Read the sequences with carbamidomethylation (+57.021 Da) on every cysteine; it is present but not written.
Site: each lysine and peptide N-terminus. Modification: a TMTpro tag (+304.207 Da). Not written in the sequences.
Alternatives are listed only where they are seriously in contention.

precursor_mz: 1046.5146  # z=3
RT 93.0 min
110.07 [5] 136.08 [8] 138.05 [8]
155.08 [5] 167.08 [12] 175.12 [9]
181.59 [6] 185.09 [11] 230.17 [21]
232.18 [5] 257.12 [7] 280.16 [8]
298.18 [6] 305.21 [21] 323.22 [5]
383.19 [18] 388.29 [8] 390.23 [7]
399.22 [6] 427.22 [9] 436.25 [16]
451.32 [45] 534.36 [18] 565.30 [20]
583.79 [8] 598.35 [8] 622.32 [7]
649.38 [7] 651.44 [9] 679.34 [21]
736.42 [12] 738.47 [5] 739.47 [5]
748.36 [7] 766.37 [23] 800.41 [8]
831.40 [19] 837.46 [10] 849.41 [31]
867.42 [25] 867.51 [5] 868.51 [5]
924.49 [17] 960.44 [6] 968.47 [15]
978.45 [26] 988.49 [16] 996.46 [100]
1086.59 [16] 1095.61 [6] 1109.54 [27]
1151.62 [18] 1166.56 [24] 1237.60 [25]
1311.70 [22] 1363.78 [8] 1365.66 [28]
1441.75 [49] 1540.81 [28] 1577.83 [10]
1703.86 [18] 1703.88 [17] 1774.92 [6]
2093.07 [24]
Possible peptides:
1. MEGGSTEIGAQMPSLEGGLSTSDM[+15.9949]K (confident)
Molecular formula: C117[13C]14H219N29[15N]4O48S3
Theoretical neutral mass: 3136.5223 Da
Mass error: -0.1 ppm
Source protein: AHNAK nucleoprotein (Ahnak, E9Q616)
Residues: 5028-5052
Species: Mus musculus
Measured neutral mass: 3136.522 Da
Fragment assignments:
mz,ion
996.46,b7
451.32,y1
849.41,b6-H2O
1365.66,b11
1109.54,b8
978.45,b7-H2O
1237.60,b10
867.42,b6
1166.56,b9
766.37,b5
679.34,b4
305.21,tag ion
565.30,b2
1151.62,y9-CH4SO
534.36,y2-CH4SO
924.49,y6-CH4SO
436.25,b1
988.49,y6
968.47,a7
736.42,y4-CH4SO
167.08,PS-H2O internal
185.09,PS internal
1577.83,y13-CH4SO
837.46,y5-CH4SO
427.22,PSLE internal
280.16,PSL-H2O internal
800.41,y4
598.35,y2
257.12,GAQ internal
748.36,b5-H2O
649.38,y3-CH4SO
622.32,b3
298.18,PSL internal

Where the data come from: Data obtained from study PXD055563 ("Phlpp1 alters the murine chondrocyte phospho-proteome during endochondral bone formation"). Source organism: Mus musculus. Recorded for this sample: material: chondrocytes; extract: total protein (unenriched); fraction: 09. The proteins underwent trypsin digestion. Spectra were acquired on Orbitrap Fusion Lumos.